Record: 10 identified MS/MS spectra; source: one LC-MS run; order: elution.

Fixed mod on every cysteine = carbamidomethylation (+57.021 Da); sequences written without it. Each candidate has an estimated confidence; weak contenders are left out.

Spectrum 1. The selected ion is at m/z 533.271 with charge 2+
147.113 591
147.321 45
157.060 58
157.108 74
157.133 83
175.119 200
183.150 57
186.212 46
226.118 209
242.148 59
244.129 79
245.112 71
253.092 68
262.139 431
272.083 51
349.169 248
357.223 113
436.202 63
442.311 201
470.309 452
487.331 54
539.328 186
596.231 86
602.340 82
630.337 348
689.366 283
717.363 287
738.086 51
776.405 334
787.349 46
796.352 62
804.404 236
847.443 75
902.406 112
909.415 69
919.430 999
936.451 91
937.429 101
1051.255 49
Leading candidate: RISICSSDK (confidence 99%)
Organism: Homo sapiens
Neutral mass: 1064.527 Da
Order not fixed by the main ion series: R1-I2
Peak identities: 147.113 is y1 | 262.139 is y2 | 349.169 is y3 | 436.202 is y4 | 596.231 is y5 | 796.352 is y7 | 357.223 is b3 | 470.309 is b4 | 630.337 is b5 | 717.363 is b6 | 804.404 is b7 | 919.430 is b8 | 244.129 is y2-H2O | 245.112 is y2-NH3 | 902.406 is b8-NH3 | 442.311 is a4 | 602.340 is a5 | 776.405 is a7

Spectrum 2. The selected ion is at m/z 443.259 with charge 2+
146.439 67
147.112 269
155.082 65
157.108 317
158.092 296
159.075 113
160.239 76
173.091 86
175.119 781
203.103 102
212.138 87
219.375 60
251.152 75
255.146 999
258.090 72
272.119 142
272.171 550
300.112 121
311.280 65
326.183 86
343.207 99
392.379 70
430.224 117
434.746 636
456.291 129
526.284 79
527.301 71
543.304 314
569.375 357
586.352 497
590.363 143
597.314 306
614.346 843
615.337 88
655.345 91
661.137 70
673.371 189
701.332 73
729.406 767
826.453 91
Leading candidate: RCLLAPR (confidence 99%)
Organism: Homo sapiens
Neutral mass: 884.503 Da
Order not fixed by the main ion series: none
Peak identities: 175.119 is y1 | 272.171 is y2 | 343.207 is y3 | 456.291 is y4 | 569.375 is y5 | 729.406 is y6 | 430.224 is b3 | 543.304 is b4 | 614.346 is b5 | 157.108 is y1-H2O | 158.092 is y1-NH3 | 255.146 is y2-NH3 | 326.183 is y3-NH3 | 300.112 is b2-NH3 | 526.284 is b4-NH3 | 597.314 is b5-NH3 | 586.352 is a5 | 434.746 is precursor-NH3^2

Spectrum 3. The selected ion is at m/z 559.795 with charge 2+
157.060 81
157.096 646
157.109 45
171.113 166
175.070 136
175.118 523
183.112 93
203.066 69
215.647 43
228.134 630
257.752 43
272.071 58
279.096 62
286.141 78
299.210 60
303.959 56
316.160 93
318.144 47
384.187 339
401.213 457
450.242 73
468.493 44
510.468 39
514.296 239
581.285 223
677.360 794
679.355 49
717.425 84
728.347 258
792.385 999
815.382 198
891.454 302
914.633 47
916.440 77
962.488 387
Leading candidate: GVAVDYLPER (confidence 99%)
Organism: Homo sapiens
Neutral mass: 1117.575 Da
Order not fixed by the main ion series: G1-V2, P8-E9
Peak identities: 175.118 is y1 | 401.213 is y3 | 514.296 is y4 | 677.360 is y5 | 792.385 is y6 | 891.454 is y7 | 962.488 is y8 | 157.096 is b2 | 228.134 is b3 | 157.109 is y1-H2O | 384.187 is y3-NH3 | 171.113 is internal-VA | 279.096 is internal-DY | 286.141 is internal-AVD

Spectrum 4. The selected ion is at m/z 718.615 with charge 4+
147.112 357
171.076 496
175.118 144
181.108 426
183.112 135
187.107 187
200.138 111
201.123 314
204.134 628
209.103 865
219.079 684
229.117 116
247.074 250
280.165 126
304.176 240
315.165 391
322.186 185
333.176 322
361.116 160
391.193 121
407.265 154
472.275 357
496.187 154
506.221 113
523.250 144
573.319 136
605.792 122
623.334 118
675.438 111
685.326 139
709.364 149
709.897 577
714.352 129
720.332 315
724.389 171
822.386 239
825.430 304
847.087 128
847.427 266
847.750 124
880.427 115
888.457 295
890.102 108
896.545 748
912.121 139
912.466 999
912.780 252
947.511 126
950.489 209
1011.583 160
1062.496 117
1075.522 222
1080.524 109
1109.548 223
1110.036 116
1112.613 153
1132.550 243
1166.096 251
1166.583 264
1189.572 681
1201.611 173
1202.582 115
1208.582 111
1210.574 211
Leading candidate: HALLEEENRVWHLVRPTDEVDEGK (confidence 90%)
Organism: Homo sapiens
Neutral mass: 2870.431 Da
Order not fixed by the main ion series: L4-E7, N8-D21
Peak identities: 147.112 is y1 | 204.134 is y2 | 333.176 is y3 | 888.457 is y22^3 | 912.121 is y23^3 | 209.103 is b2 | 322.186 is b3 | 822.386 is b7 | 847.087 is b21^3 | 890.102 is b22^3 | 187.107 is y2-NH3 | 315.165 is y3-H2O | 1210.574 is y20-NH3^2 | 304.176 is b3-H2O | 1075.522 is b9-NH3 | 181.108 is a2 | 714.352 is precursor-NH3^4 | 847.427 is b21^3 isotope

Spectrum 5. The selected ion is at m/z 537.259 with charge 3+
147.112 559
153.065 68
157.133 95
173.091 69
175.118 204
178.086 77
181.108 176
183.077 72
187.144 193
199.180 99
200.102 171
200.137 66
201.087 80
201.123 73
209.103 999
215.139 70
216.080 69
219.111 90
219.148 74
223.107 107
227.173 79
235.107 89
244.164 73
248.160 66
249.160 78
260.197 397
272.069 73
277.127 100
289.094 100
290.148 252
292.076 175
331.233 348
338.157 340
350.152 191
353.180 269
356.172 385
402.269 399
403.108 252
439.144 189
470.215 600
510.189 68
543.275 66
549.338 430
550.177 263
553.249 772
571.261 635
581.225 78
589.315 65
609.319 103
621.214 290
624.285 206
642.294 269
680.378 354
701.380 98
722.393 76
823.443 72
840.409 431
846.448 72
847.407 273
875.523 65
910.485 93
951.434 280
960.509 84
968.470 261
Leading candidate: HAFNTAQCMFAALK (confidence 99%)
Organism: Homo sapiens
Neutral mass: 1608.755 Da
Order not fixed by the main ion series: H1-A2
Peak identities: 147.112 is y1 | 260.197 is y2 | 331.233 is y3 | 402.269 is y4 | 549.338 is y5 | 680.378 is y6 | 840.409 is y7 | 968.470 is y8 | 209.103 is b2 | 356.172 is b3 | 470.215 is b4 | 571.261 is b5 | 642.294 is b6 | 951.434 is y8-NH3 | 338.157 is b3-H2O | 553.249 is b5-H2O | 277.127 is b5-H2O^2 | 624.285 is b6-H2O | 181.108 is a2 | 173.091 is internal-TA | 200.102 is internal-AQ | 219.111 is internal-AF | 289.094 is internal-QC | 290.148 is internal-FAA | 292.076 is internal-CM | 350.152 is internal-MFA | 439.144 is internal-CMF

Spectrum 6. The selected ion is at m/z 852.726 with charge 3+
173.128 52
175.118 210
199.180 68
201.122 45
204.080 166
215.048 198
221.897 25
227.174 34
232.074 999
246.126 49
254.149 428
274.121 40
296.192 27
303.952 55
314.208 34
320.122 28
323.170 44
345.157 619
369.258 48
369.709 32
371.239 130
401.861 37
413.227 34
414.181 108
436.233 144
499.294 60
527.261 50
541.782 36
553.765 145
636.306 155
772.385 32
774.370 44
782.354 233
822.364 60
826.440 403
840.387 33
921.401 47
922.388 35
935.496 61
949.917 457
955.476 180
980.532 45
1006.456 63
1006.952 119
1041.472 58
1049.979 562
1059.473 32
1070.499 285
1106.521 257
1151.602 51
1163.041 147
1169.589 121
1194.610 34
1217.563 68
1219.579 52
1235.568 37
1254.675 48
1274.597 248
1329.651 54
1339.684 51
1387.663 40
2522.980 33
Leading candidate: ACLISLGYDVENDRQGEAEFNR (confidence 99%)
Organism: Homo sapiens
Neutral mass: 2555.156 Da
Order not fixed by the main ion series: A1-C2, Y8-D9, V10-D13, R14-Q15, G16-E17, A18-E19, F20-N21
Peak identities: 175.118 is y1 | 436.233 is y3 | 636.306 is y5 | 822.364 is y7 | 1106.521 is y9 | 553.765 is y9^2 | 782.354 is y13^2 | 921.401 is y15^2 | 949.917 is y16^2 | 1006.456 is y17^2 | 1049.979 is y18^2 | 1163.041 is y20^2 | 232.074 is b2 | 345.157 is b3 | 1041.472 is y18-NH3^2 | 527.261 is b5-H2O | 204.080 is a2 | 173.128 is internal-IS-CO | 199.180 is internal-LI-CO | 201.122 is internal-IS | 227.174 is internal-LI | 246.126 is internal-CL-CO | 274.121 is internal-CL | 314.208 is internal-LIS | 1006.952 is y17^2 isotope

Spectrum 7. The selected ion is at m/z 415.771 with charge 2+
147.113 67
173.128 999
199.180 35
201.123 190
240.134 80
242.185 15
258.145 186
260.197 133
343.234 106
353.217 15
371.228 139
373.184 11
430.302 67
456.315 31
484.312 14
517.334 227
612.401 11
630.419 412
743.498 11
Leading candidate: SLLSGLLK (confidence 99%)
Organism: Homo sapiens
Neutral mass: 829.527 Da
Order not fixed by the main ion series: G5-L6
Peak identities: 147.113 is y1 | 260.197 is y2 | 430.302 is y4 | 517.334 is y5 | 630.419 is y6 | 743.498 is y7 | 201.123 is b2 | 242.185 is y2-H2O | 173.128 is a2 | 240.134 is internal-LSG-H2O | 258.145 is internal-LSG | 371.228 is internal-LLSG

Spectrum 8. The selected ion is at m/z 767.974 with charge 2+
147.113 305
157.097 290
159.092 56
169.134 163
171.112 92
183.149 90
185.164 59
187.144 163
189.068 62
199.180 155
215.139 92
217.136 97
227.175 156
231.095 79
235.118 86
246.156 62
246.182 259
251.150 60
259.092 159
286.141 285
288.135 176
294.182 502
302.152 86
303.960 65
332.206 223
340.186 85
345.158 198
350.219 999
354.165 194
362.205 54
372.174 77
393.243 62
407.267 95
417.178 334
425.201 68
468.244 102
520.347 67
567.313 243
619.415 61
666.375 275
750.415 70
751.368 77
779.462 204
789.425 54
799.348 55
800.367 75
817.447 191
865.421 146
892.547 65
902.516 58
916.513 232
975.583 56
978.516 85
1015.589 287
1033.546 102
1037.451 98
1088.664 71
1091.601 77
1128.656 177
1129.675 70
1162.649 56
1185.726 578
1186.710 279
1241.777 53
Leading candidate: VLHPLEGAVVIIFK (confidence 99%)
Organism: Homo sapiens
Neutral mass: 1533.933 Da
Order not fixed by the main ion series: V1-H3, E6-A8
Peak identities: 147.113 is y1 | 294.182 is y2 | 407.267 is y3 | 520.347 is y4 | 619.415 is y5 | 975.583 is y9 | 1088.664 is y10 | 1185.726 is y11 | 350.219 is b3 | 817.447 is b8 | 916.513 is b9 | 1015.589 is b10 | 1128.656 is b11 | 1241.777 is b12 | 332.206 is b3-H2O | 185.164 is a2 | 340.186 is internal-PLE | 468.244 is internal-PLEGA | 567.313 is internal-PLEGAV

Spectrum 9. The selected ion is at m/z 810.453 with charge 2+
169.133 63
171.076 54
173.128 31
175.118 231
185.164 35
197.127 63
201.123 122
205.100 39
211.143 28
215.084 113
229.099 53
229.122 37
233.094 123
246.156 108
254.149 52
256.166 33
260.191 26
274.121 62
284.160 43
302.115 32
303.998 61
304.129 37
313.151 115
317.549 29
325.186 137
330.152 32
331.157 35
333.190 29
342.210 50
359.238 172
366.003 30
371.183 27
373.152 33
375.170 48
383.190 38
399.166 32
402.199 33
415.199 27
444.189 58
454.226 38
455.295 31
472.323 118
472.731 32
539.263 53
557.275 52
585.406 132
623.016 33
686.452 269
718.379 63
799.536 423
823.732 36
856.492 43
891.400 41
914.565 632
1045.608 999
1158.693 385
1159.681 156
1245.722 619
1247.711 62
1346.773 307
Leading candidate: AAMTSLMDLTLLLAR (confidence 99%)
Organism: Homo sapiens
Neutral mass: 1618.891 Da
Order not fixed by the main ion series: A1-M3
Peak identities: 175.118 is y1 | 246.156 is y2 | 359.238 is y3 | 472.323 is y4 | 585.406 is y5 | 686.452 is y6 | 799.536 is y7 | 914.565 is y8 | 1045.608 is y9 | 1158.693 is y10 | 1245.722 is y11 | 1346.773 is y12 | 274.121 is b3 | 375.170 is b4 | 342.210 is y3-NH3 | 455.295 is y4-NH3 | 444.189 is b5-H2O | 557.275 is b6-H2O | 173.128 is internal-SL-CO | 201.123 is internal-SL | 205.100 is internal-MT-CO | 215.084 is internal-MT-H2O | 233.094 is internal-MT | 304.129 is internal-AMT

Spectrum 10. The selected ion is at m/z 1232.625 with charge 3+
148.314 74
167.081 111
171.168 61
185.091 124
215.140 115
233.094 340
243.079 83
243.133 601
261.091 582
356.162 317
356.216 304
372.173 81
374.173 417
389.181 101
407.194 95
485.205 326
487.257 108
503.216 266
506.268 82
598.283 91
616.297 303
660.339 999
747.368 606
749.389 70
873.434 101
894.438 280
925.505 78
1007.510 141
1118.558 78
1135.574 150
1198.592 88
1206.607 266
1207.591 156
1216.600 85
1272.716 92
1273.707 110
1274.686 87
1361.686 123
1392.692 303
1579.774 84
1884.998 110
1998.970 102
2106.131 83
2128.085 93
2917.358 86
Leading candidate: EMLELLDMPAAELLQDHQLLWAQLFSPGVEMK (confidence 90%)
Organism: Homo sapiens
Neutral mass: 3694.853 Da
Order not fixed by the main ion series: E1-M2, L6-L20, P27-G28, E30-K32
Peak identities: 407.194 is y3 | 506.268 is y4 | 660.339 is y6 | 747.368 is y7 | 894.438 is y8 | 1007.510 is y9 | 1135.574 is y10 | 1206.607 is y11 | 1392.692 is y12 | 261.091 is b2 | 374.173 is b3 | 503.216 is b4 | 616.297 is b5 | 389.181 is y3-H2O | 1118.558 is y10-NH3 | 243.079 is b2-H2O | 356.162 is b3-H2O | 485.205 is b4-H2O | 598.283 is b5-H2O | 233.094 is a2 | 167.081 is internal-SP-H2O | 185.091 is internal-SP | 215.140 is internal-LE-CO | 243.133 is internal-LE | 356.216 is internal-LEL | 487.257 is internal-MLEL

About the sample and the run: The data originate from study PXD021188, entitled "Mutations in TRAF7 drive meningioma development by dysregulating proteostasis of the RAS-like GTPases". The biological source of the sample is Homo sapiens. Sample conditions: material: primary meningeal cells; extract: tryptic digest, total proteome. Cleavage enzyme: trypsin. The peptides were measured on Q Exactive HF.